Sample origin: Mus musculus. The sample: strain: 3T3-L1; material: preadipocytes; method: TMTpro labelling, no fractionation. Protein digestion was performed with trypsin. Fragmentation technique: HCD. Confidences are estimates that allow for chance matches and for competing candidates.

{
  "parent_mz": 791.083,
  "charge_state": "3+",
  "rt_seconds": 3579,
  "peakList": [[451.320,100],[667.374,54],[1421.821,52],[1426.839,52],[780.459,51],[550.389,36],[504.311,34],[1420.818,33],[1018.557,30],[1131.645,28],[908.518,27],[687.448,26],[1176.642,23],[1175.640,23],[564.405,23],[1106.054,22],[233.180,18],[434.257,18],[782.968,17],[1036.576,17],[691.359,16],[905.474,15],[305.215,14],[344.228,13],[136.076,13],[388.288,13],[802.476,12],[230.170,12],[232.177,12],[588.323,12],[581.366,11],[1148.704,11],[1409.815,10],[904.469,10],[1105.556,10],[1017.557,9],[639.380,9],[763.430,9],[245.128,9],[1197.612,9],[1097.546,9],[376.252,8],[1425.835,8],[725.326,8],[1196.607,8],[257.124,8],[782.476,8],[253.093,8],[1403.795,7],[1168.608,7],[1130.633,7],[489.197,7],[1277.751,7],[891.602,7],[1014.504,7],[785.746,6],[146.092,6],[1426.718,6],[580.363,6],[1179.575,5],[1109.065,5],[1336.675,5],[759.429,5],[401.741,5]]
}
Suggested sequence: [+304.2071]-AQYLQQC[+57.0215]PFEDHVK[+304.2071]
Confidence in the match: 0.99
Modified residues: a TMTpro tag on the N-terminus, carbamidomethylation on C7 and a TMTpro tag on K14
Molecular formula: C94[13C]14H165N23[15N]4O30S
Theoretical neutral mass: 2370.2287 Da
Bonds covered: 11 of 13
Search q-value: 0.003
Organism: Homo sapiens
Neutral mass: 2370.227 Da
Specificity: one end was not made by the enzyme
Residues whose order the peaks leave open: P8-E10
Peak annotations: 136.076 [immonium Y], 245.128 [internal PF], 253.093 [internal DH], 257.124 [internal QQ], 305.215 [tag ion], 344.228 [y3++], 376.252 [b1], 401.741 [y4++], 451.320 [y1], 489.197 [internal PFED], 504.311 [b2], 550.389 [y2], 588.323 [y7++], 639.380 [a3], 667.374 [b3], 687.448 [y3], 725.326 [internal PFEDHV], 763.430 [b4-NH3], 780.459 [b4], 802.476 [y4], 908.518 [b5], 1018.557 [b6-H2O], 1036.576 [b6], 1168.608 [a7], 1175.640 [y7], 1176.642 [y7 isotope], 1179.575 [b7-NH3], 1196.607 [b7], 1197.612 [b7 isotope]